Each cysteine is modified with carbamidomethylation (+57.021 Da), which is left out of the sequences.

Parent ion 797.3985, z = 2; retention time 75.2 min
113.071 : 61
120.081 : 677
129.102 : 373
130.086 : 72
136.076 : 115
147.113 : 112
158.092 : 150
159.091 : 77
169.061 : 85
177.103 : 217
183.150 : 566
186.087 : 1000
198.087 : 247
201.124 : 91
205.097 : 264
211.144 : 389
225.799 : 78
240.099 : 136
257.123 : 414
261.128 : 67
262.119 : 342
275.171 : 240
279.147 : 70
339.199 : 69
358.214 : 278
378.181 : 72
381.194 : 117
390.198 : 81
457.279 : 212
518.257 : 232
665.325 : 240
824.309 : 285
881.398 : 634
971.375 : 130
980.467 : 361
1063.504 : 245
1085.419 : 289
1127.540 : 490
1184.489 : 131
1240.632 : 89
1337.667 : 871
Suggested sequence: NAAPLFVSEFGADQK
P(correct): 99%
Alternatives: nothing close
Molecular formula: C72H108N18O23; Precursor error: -0.6 ppm; Explained intensity: 71%; Protein: Uncharacterized protein (LOC101257885, A0A3Q7HUJ0); Protein positions: 308-322; Taxon: Solanum lycopersicum; Measured neutral mass: 1592.782 Da
Fragment annotation: y(1) (147.113), y(2) (275.171), y(3) (390.198), y(5) (518.257), y(6) (665.325), y(8) (881.398), y(9) (980.467), y(10) (1127.540), y(12) (1337.667), b(2) (186.087), b(3) (257.123), y(1)-18 (129.102), y(1)-17 (130.086), b(2)-17 (169.061), b(3)-17 (240.099), a(2) (158.092), int PL-28 (183.150), int PL (211.144), int PLF (358.214), int PLFV (457.279), imm F (120.081)
Looks chimeric with: GFGFVNFSDEDCAK/2 at m/z 796.84, with b(2) (205.097), b(3) (262.119), y(3) (378.181), y(7) (824.309), y(8) (971.375), y(9) (1085.419), y(10) (1184.489)

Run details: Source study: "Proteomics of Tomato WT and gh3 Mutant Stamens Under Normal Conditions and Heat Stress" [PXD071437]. Sample from Solanum lycopersicum. Stamens ground, lysed in SDT buffer, FASP tryptic digestion, nano-UPLC coupled to Q Exactive Plus orbitrap mass spectrometer. Experimental condition: strain: Micro-Tom; material: stamens from 10 mm floral buds. Digested with trypsin.